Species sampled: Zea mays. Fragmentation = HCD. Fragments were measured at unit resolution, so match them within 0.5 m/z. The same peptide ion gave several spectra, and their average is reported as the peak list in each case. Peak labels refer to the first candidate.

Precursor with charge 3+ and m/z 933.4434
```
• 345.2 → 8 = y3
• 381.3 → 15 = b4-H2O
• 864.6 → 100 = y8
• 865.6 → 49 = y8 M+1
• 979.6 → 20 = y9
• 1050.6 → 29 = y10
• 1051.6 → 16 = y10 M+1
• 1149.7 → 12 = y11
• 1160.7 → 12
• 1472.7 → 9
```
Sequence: AITLPGQGEIM[+15.9949]DM[+15.9949]MEVADPDAVHAVR (25%); else AITLPGQGEIM[+15.9949]DMM[+15.9949]EVADPDAVHAVR (15%); else AITLPGQGEIMDM[+15.9949]M[+15.9949]EVADPDAVHAVR (15%)
The site of the modification is ambiguous.